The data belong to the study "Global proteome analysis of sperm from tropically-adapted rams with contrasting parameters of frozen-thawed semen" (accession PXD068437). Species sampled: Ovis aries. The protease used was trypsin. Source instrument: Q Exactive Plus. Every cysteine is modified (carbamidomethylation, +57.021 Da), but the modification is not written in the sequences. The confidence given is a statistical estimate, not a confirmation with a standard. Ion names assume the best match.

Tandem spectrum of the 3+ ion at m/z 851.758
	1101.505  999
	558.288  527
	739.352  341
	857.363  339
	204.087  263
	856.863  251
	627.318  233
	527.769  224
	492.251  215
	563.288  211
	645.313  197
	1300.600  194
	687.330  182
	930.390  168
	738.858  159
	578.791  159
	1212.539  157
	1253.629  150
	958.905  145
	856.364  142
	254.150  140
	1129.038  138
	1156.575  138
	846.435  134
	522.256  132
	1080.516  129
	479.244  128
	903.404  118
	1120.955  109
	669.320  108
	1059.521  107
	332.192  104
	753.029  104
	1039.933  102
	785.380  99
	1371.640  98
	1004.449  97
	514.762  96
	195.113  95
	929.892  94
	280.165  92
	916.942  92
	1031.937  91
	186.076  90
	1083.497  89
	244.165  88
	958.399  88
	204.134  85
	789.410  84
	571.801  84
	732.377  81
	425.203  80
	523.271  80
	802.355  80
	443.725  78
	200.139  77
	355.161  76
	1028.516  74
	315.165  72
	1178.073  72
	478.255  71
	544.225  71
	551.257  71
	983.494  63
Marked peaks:
mz,ion
204.134,y2 +GK
332.192,y3 +Q
558.288,y5 +PE
687.330,y6 +E
802.355,y7 +D
903.404,y8 +T
1004.449,y9 +T
1101.505,y10 +P
551.257,y10++
1300.600,y12 +AQ
1371.640,y13 +A
916.942,y18++
1080.516,y21++ +PTE
1129.038,y22++ +P
753.029,y22+++
785.380,y23+++ +P
200.139,b2 +AK
315.165,y3-NH3
669.320,y6-H2O
1083.497,y10-H2O
1212.539,y11-NH3
280.165,b3-NH3
355.161,internal PEQ
425.203,internal PPTE
522.256,internal PPPTE
544.225,internal PTTDE
Best hit: AKPPPTEPAVGHAAQPTTDEPEQGK, secure, 99%
Backbone bonds with an ion: 14 of 24 | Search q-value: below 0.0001 | Precursor neutral mass: 2552.252 Da